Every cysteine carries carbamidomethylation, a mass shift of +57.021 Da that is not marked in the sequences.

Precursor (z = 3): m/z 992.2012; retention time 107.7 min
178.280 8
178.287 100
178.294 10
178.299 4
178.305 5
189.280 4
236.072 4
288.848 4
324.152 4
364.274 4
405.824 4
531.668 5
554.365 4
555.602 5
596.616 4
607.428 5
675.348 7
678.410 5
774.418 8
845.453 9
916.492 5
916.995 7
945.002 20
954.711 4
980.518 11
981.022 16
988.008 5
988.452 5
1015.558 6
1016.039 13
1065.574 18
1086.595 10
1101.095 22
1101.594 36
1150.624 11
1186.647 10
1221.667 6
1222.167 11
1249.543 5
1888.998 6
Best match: FGVSAAAAVAVAAGPVEAAEE[Methyl]KTEFDVILK
Reliability: 0.10
Other possibilities: FGVSAAAAVAVAAGPVEAAEEKTE[Methyl]FDVILK, 0.10; FGVSAAAAVAVAAGPVE[Methyl]AAEEKTEFDVILK, 0.05; FGVSAAAAVAVAAGPVEAAE[Methyl]EKTEFDVILK, 0.05
These differ only in where the modification sits.
Observed mass: 2973.582 Da
Marked peaks, assuming the first: y16^2 = 916.492; y17 +G = 1888.998; y17^2 = 945.002; y18^2 +A = 980.518; y19^2 +A = 1016.039; y20^2 +V = 1065.574; y21^2 +A = 1101.095; y22^2 +V = 1150.624; y24^2 +AA = 1221.667; b8 = 675.348; b9 +V = 774.418; b10 +A = 845.453; b12 +VA = 1015.558; b13 +A = 1086.595; y16^2 13C = 916.995; y18^2 13C = 981.022; y21^2 13C = 1101.594; y24^2 13C = 1222.167

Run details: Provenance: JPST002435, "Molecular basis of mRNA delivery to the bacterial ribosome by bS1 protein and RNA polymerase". Organism(s): Escherichia coli. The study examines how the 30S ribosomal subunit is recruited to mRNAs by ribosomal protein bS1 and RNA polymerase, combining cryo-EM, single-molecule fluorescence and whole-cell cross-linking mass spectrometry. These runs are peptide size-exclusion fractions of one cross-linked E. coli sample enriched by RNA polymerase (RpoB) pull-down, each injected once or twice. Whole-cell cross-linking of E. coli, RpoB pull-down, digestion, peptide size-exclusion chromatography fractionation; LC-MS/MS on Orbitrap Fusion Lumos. The sample: fraction: peptide SEC fraction 6. Proteolysis was carried out with trypsin. Mass spectrometer Orbitrap Fusion Lumos, fragmentation HCD.